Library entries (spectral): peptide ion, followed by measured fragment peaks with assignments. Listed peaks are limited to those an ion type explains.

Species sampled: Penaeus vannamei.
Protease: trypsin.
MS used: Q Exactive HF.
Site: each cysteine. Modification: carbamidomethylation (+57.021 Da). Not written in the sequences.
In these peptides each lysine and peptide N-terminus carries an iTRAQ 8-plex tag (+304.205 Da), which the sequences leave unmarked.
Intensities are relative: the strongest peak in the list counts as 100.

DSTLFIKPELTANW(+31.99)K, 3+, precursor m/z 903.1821
392.239 31 a1
420.234 100 b1
451.312 52 y1
507.264 16 b2
590.305 16 b3-H2O
608.311 26 b3
652.354 16 y2-NH3
669.385 13 y2
703.383 14 b4-H2O
707.426 64 b7++
721.398 44 b4
783.423 15 y3
854.464 23 y4
868.466 77 b5
955.504 22 y5
981.548 48 b6
1068.588 15 y6
1277.639 13 y8-NH3
1294.688 54 y8
Reliability: 90%

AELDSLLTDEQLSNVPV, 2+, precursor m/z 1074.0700
101.071 6 imm Q
102.055 6 imm E
197.129 6 y2-H2O
202.082 8 int. SN
215.139 100 y2
217.081 8 int. TD
240.097 8 int. EQ-H2O
245.076 10 int. DE
258.109 9 int. EQ
301.152 9 int. SNV
346.125 7 int. TDE
373.135 8 int. DEQ
376.247 18 b1
474.183 9 int. TDEQ
505.290 15 b2
618.374 8 b3
733.404 23 b4
802.418 7 b5-H2O
820.436 17 b5
915.517 12 b6-H2O
933.518 34 b6
1046.603 39 b7
1129.638 7 b8-H2O
1147.641 8 b8
1262.680 16 b9
1391.721 11 b10
1519.781 7 b11
Reliability: 99%

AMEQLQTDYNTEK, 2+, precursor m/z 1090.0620
136.075 10 imm Y
348.251 11 a1
376.248 100 b1
451.316 65 y1
479.295 11 a2
507.289 30 b2
636.333 42 b3
681.408 10 y3
764.392 53 b4
849.482 13 a5
877.468 35 b5
958.518 16 y5
1005.534 24 b6
1221.610 18 b8
Reliability: 99%

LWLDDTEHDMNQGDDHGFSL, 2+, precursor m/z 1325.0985
101.072 10 imm Q
110.072 39 imm H
159.092 14 imm W
292.130 10 int. GFS
390.300 17 a1
418.294 100 b1
560.287 24 y5
576.379 12 a2
604.374 35 b2
675.304 11 y6
717.455 16 b3
790.341 13 y7
832.488 23 b4
947.519 23 b5
1045.452 10 b15++
1177.596 11 b7
1429.677 11 b9
Reliability: 99%